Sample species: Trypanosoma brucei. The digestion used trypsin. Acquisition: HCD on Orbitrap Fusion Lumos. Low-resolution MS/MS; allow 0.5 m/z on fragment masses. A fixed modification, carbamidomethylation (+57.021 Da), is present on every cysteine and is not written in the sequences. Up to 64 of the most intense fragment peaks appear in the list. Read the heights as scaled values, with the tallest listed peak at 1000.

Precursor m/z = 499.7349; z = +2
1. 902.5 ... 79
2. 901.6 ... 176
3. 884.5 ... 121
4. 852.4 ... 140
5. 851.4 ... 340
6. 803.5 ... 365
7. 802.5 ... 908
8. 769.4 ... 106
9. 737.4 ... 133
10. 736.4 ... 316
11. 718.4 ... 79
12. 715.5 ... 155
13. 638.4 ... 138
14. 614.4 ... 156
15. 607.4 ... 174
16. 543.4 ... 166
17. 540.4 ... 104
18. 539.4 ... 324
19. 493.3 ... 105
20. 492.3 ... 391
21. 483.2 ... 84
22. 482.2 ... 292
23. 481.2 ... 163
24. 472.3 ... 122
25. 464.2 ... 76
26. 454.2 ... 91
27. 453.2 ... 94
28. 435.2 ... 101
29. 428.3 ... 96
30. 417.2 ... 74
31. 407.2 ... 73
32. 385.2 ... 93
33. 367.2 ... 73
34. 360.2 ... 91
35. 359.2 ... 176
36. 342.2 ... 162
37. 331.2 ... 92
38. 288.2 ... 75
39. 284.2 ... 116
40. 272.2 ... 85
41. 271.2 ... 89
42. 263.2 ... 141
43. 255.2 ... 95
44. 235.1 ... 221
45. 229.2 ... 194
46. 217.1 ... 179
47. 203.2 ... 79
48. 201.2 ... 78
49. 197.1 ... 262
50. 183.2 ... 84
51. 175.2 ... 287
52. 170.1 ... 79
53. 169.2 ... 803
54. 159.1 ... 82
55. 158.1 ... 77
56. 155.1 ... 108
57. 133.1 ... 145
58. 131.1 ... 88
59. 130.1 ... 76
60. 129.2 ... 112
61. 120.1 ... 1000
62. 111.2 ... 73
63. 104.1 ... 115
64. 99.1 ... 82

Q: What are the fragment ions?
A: 158.1 y1-NH3, 175.2 y1, 235.1 a2, 263.2 b2, 271.2 y2-NH3, 288.2 y2, 435.2 y3, 492.3 y4, 493.3 y4 iso1, 607.4 y5, 718.4 y6-H2O, 736.4 y6, 737.4 y6 iso1, 851.4 y7, 852.4 y7 iso1

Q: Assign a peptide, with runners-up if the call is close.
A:
1. FDEDGFLR [confident]

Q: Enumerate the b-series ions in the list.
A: b2.

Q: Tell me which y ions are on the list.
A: y1, y2, y3, y4, y5, y6 and y7.